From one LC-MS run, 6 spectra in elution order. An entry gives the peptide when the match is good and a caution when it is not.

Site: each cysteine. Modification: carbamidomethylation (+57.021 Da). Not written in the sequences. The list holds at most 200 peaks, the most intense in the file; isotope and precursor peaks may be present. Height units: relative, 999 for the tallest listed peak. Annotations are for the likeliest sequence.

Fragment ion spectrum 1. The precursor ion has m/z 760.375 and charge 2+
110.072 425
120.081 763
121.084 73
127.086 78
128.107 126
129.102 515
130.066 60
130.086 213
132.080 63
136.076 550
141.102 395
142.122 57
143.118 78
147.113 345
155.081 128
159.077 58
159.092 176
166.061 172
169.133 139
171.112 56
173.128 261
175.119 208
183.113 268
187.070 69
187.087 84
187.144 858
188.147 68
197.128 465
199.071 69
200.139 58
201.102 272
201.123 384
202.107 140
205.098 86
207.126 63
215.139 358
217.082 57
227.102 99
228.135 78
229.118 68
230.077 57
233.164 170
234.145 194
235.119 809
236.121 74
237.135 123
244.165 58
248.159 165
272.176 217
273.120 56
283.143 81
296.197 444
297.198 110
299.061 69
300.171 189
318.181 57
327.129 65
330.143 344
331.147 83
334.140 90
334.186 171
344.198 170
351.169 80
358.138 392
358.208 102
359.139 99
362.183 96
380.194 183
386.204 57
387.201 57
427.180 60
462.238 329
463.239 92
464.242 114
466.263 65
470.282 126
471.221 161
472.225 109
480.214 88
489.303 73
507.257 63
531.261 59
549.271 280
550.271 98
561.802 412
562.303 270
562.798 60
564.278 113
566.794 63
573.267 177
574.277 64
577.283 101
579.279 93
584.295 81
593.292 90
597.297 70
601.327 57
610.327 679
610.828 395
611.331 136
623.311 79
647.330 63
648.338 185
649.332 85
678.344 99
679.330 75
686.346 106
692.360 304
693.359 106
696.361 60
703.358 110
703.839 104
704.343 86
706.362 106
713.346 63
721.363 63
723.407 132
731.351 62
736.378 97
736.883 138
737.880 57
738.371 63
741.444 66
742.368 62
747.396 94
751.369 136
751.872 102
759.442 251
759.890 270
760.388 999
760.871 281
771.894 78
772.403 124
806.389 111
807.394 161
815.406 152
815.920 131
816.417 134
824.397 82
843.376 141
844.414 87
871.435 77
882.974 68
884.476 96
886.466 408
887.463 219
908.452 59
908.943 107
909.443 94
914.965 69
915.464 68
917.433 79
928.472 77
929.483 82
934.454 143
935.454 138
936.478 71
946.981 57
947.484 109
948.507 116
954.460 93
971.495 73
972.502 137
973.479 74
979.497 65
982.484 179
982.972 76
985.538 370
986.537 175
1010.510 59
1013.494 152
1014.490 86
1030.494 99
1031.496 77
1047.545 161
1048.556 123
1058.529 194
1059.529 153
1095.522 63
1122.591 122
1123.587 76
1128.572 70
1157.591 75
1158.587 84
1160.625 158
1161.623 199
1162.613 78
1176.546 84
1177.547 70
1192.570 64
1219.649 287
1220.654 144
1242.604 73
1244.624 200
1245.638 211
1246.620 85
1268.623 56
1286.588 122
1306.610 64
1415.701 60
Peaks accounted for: 120.081 [F immonium], 136.076 [Y immonium], 129.102 [y1-H2O], 197.128 [b2], 110.072 [H immonium], 147.113 [y1], 130.086 [y1-NH3], 573.267 [b10²⁺], 344.198 [b3], 1013.494 [y9], 843.376 [y7], 169.133 [a2], 751.369 [parent-H2O²⁺], 564.278 [b5], 751.872 [parent-H2O²⁺ iso1], 577.283 [y5], 1030.494 [b9], 1014.490 [y9 iso1], 1176.546 [y10], 1031.496 [b9 iso1], 121.084 [F immonium iso1], 1177.547 [y10 iso1], 1306.610 [y11-NH3], 507.257 [b4]
Call: [+26.0157]-LGFYGLHESDLDK [55%]
Precursor neutral mass: 1518.735 Da

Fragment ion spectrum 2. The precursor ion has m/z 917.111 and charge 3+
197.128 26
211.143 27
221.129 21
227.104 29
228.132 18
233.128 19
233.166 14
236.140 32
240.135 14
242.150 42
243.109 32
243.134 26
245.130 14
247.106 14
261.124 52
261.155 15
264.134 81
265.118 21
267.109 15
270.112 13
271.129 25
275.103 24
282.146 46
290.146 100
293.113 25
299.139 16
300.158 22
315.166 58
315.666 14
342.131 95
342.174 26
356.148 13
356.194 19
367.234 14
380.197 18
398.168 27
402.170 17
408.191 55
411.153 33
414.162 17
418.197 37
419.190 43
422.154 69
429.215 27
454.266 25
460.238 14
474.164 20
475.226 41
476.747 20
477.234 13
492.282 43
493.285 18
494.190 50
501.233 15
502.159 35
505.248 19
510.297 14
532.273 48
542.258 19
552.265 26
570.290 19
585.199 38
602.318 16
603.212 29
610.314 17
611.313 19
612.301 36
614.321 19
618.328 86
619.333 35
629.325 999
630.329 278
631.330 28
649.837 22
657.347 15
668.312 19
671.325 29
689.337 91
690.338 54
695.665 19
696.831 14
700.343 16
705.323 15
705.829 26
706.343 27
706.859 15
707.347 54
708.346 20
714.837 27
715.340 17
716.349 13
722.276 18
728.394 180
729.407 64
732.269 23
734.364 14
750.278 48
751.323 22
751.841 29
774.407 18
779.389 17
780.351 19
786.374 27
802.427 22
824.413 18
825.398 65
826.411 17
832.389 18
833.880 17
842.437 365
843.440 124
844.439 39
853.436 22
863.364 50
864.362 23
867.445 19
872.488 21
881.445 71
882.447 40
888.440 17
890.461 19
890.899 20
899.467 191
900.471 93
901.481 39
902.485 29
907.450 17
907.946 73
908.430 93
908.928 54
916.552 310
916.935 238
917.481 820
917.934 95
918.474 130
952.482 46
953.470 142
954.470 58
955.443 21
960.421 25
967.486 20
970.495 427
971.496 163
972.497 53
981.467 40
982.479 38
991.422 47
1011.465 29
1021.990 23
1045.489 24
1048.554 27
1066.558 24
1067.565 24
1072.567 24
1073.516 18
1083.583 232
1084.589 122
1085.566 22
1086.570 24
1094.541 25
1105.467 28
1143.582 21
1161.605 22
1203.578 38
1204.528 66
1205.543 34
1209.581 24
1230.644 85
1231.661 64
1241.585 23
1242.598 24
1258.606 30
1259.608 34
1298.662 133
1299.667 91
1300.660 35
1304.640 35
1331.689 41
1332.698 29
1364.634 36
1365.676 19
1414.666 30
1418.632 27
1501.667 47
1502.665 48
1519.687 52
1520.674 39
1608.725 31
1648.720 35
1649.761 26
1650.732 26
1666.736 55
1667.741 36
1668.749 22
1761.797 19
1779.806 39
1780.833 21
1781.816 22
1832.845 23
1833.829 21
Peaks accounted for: 629.325 [y5], 970.495 [y8], 842.437 [y7], 630.329 [y5 iso1], 1083.583 [y9], 899.467 [b7-H2O], 728.394 [y6], 971.496 [y8 iso1], 953.470 [y8-NH3], 843.440 [y7 iso1], 1084.589 [y9 iso1], 290.146 [y2], 342.131 [int. PED], 900.471 [b7-H2O iso1], 908.430 [y15-NH3²⁺], 689.337 [b5-H2O], 618.328 [int. PYFPI], 1230.644 [y10], 825.398 [y7-NH3], 315.166 [y5²⁺], 954.470 [y8-NH3 iso1], 408.191 [int. PYF], 1666.736 [b13], 908.928 [y15-NH3²⁺ iso1], 690.338 [b5-H2O iso1], 707.347 [b5], 972.497 [y8 iso2], 1519.687 [b12], 261.124 [int. PY], 750.278 [int. PEDCTF], 1502.665 [b12-NH3], 532.273 [y4], 1501.667 [b12-H2O], 952.482 [y8-H2O], 282.146 [b2-H2O], 419.190 [y3], 242.150 [int. IQ], 1331.689 [y11], 844.439 [y7 iso2], 901.481 [b7-H2O iso2], 1779.806 [b14], 1667.741 [b13 iso1], 612.301 [y5-NH3], 1648.720 [b13-H2O], 619.333 [int. PYFPI iso1], 502.159 [int. PEDC], 1259.608 [b10 iso1], 243.109 [int. QN], 1258.606 [b10], 751.841 [b12-NH3²⁺], 227.104 [int. PE], 1332.698 [y11 iso1], 603.212 [int. PEDCT], 902.485 [b7-H2O iso3], 1011.465 [b16²⁺], 631.330 [y5 iso2], 786.374 [b6-H2O], 211.143 [int. PI], 1418.632 [b11], 243.134 [int. LE], 552.265 [int. PIPED], 342.174 [int. QNV], 197.128 [int. VP], 1066.558 [y9-NH3], 1067.565 [y9-NH3 iso1], 1242.598 [b10-NH3 iso1], 1241.585 [b10-NH3], 1021.990 [y17²⁺], 1832.845 [y15], 1668.749 [b13 iso2], 300.158 [b2], 751.323 [b12-H2O²⁺], 1143.582 [b9], 708.346 [b5 iso1], 476.747 [y8-H2O²⁺], 356.194 [y6-NH3²⁺], 611.313 [y5-H2O], 1761.797 [b14-H2O], 233.128 [int. PY-CO], 542.258 [b4-H2O], 505.248 [int. PYFP], 824.413 [y7-H2O], 833.880 [b13²⁺], 402.170 [y3-NH3], 657.347 [y11-H2O²⁺], 315.666 [y5²⁺ iso1], 245.130 [int. FP], 477.234 [y8-NH3²⁺]
Call: [+42.0106]-EKPYFPIPEDCTFIQNVPLEDR [80%]
Precursor neutral mass: 2748.311 Da

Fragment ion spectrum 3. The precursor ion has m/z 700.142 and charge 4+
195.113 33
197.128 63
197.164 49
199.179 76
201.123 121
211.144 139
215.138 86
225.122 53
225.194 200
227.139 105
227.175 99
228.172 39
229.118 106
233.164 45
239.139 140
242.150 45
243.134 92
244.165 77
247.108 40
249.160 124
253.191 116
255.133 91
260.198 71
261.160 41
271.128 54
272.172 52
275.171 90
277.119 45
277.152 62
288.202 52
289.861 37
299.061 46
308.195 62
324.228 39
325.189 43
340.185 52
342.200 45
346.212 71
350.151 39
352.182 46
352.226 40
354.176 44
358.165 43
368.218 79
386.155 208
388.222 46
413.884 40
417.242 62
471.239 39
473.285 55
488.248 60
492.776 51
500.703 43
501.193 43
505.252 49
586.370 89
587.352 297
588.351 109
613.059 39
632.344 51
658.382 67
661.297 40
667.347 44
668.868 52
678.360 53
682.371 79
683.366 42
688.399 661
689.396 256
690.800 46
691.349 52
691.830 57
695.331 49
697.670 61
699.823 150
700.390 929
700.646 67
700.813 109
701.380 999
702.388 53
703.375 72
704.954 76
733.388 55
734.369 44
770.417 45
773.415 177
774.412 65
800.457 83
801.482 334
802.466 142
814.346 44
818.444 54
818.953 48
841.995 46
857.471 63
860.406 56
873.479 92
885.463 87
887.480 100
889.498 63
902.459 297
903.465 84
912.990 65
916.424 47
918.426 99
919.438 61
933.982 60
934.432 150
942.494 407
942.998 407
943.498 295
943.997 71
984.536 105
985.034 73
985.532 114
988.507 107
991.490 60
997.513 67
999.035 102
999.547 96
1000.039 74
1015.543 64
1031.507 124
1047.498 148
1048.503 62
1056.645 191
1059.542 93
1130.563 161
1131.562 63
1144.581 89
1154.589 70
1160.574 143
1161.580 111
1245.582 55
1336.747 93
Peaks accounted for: 688.399 [y8], 942.494 [b17²⁺], 942.998 [b17²⁺ iso1], 801.482 [y9], 587.352 [y7], 943.498 [b17²⁺ iso2], 689.396 [y8 iso1], 225.194 [a2], 201.123 [y2-NH3], 253.191 [b2], 588.351 [y7 iso1], 999.035 [b18²⁺], 275.171 [y3], 885.463 [b16²⁺], 943.997 [b17²⁺ iso3], 346.212 [y4], 417.242 [y5], 933.982 [b17-NH3²⁺], 668.868 [b11-H2O²⁺], 340.185 [int. EPL], 242.150 [int. GLA]
Call: [+26.0157]-ILESDRKEPLFGISTGNIITGLAAGAK [30%]
Precursor neutral mass: 2796.539 Da

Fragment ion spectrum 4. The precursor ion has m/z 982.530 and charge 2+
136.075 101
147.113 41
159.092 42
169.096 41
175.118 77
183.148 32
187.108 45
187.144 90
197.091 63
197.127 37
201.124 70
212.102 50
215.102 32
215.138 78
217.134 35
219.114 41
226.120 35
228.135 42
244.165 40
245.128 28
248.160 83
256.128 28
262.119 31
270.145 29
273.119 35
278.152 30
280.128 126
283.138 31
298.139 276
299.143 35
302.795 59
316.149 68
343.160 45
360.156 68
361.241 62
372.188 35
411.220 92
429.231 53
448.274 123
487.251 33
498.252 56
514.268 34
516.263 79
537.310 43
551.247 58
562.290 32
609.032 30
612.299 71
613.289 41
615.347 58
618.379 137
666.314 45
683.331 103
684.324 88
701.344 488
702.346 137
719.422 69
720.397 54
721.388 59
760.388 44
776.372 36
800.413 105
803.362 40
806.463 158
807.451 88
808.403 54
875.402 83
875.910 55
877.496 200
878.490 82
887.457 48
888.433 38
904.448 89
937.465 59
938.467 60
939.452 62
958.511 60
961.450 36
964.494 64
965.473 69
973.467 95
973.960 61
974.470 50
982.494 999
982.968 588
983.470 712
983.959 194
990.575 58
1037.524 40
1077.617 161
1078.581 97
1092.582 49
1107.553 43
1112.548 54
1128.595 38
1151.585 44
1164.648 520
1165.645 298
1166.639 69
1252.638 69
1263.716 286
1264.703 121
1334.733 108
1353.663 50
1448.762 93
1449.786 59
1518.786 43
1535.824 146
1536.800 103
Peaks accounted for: 1164.648 [y12], 701.344 [b7], 1165.645 [y12 iso1], 1263.716 [y13], 298.139 [b3-H2O], 877.496 [y9], 1077.617 [y11], 806.463 [y8], 1535.824 [y16], 702.346 [b7 iso1], 618.379 [y6], 448.274 [y4], 1334.733 [y14], 800.413 [b8], 683.331 [b7-H2O], 411.220 [b4-H2O], 187.144 [int. TL-CO], 684.324 [b7-NH3], 248.160 [y2], 516.263 [b5], 215.138 [int. TL], 612.299 [b6-H2O], 201.124 [int. LS], 1166.639 [y12 iso2], 719.422 [y7], 316.149 [b3], 197.091 [b2-H2O], 361.241 [y3], 990.575 [y10], 498.252 [b5-H2O], 429.231 [b4], 887.457 [b9], 187.108 [a2], 1518.786 [y16-NH3], 613.289 [b6-NH3], 147.113 [y1], 197.127 [int. TL-H2O], 273.119 [int. SNA], 372.188 [int. SNAV], 299.143 [b3-H2O iso1], 215.102 [b2]
Call: [+42.0106]-ATTLSNAVSSLASTGLSLTK [75%]
Precursor neutral mass: 1963.045 Da

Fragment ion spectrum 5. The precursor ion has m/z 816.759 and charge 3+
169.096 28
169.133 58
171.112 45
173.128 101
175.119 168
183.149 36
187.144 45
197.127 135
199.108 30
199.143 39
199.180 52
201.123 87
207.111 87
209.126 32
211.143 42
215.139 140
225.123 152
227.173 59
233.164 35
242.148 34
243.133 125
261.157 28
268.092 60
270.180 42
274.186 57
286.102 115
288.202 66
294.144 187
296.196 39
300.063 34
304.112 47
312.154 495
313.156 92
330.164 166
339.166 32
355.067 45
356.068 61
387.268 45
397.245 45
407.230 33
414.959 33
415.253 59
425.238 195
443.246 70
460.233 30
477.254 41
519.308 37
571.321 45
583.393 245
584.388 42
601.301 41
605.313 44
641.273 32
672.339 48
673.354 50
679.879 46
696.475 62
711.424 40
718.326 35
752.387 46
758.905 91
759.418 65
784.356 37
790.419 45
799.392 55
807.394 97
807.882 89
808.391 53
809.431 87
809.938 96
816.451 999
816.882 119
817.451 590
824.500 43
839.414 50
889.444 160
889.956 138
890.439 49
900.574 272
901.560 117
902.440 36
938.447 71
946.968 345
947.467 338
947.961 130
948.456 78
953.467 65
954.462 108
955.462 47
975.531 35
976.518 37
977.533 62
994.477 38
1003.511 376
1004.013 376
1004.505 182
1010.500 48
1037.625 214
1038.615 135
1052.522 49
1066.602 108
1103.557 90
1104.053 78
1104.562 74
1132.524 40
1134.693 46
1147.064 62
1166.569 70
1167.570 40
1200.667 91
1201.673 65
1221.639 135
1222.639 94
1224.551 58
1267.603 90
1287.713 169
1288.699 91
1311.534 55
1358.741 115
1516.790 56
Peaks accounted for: 312.154 [b3-H2O], 1004.013 [y18²⁺ iso1], 1003.511 [y18²⁺], 946.968 [y17²⁺], 947.467 [y17²⁺ iso1], 900.574 [y8], 583.393 [y5], 1037.625 [y9], 425.238 [b4-H2O], 1287.713 [y11], 175.119 [y1], 330.164 [b3], 889.444 [y16²⁺], 225.123 [b2-H2O], 215.139 [a2], 197.127 [int. PV], 947.961 [y17²⁺ iso2], 243.133 [b2], 1358.741 [y12], 173.128 [int. SI-CO], 809.938 [y15²⁺ iso1], 313.156 [b3-H2O iso1], 1200.667 [y10], 758.905 [y14²⁺], 1103.557 [y20²⁺], 809.431 [y15²⁺], 201.123 [int. SI], 1104.053 [y20²⁺ iso1], 948.456 [y17²⁺ iso3], 1104.562 [y20²⁺ iso2], 938.447 [y17-NH3²⁺], 443.246 [b4], 1201.673 [y10 iso1], 1147.064 [y21²⁺], 696.475 [y6], 227.173 [int. II], 415.253 [a4], 169.133 [int. PV-CO], 274.186 [y2], 1516.790 [y14], 199.180 [int. II-CO], 679.879 [y12²⁺], 387.268 [y3], 211.143 [int. LP], 519.308 [y9²⁺], 183.149 [int. LP-CO], 233.164 [int. FL-CO], 261.157 [int. FL]
Call: [+42.0106]-LSSIIDCTGTASYHGFLPVLVR [85%]
Modified residues: acetylation on the N-terminus
Protein match: E3 ubiquitin-protein ligase HUWE1 (Huwe1, Q7TMY8)
Precursor neutral mass: 2447.255 Da
Order taken from the database: G9-T10, G15-F16, P18-V19

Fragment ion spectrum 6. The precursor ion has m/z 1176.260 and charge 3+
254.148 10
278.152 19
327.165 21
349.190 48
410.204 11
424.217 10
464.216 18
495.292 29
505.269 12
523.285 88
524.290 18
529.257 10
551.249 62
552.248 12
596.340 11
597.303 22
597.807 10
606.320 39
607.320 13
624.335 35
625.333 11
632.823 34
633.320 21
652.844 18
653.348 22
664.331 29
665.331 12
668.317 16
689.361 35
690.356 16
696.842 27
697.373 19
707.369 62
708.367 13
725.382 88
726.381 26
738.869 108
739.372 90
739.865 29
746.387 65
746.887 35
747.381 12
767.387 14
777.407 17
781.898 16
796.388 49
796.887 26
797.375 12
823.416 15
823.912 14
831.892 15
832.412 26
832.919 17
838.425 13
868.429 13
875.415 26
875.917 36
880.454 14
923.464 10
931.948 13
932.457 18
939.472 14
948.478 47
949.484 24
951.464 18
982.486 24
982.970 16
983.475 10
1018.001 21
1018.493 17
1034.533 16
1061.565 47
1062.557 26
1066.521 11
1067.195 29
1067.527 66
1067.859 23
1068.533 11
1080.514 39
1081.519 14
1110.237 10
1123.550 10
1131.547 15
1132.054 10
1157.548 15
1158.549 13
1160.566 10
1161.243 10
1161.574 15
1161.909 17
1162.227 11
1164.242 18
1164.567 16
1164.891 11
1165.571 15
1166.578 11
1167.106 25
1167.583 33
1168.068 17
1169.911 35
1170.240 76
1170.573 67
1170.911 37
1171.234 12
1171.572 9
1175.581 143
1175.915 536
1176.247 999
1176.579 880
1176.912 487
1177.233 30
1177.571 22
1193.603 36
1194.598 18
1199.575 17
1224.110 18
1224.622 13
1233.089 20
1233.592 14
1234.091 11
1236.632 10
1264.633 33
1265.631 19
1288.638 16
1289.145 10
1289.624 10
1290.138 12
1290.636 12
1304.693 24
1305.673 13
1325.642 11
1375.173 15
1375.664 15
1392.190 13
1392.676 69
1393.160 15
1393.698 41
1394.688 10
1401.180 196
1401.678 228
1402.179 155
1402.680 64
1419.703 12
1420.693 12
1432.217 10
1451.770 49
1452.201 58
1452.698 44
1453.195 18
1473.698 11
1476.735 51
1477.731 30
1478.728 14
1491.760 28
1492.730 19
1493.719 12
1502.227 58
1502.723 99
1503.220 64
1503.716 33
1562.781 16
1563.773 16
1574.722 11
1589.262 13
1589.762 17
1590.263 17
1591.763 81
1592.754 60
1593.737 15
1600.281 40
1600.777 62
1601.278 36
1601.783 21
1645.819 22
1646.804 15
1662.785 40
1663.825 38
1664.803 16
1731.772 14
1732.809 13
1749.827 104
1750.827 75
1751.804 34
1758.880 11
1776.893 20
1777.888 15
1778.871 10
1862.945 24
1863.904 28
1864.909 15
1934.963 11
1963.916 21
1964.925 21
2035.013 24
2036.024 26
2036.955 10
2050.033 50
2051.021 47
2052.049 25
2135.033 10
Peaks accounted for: no assignments
Call: unassigned
Precursor neutral mass: 3525.758 Da

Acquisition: Origin (species): Mus musculus. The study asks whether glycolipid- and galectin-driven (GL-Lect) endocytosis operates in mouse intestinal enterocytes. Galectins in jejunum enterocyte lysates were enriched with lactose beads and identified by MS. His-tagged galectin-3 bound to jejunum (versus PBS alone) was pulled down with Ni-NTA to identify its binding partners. Sample conditions: strain: C57BL/6; material: jejunum enterocytes. Digestion protease: trypsin. Fragmented by HCD.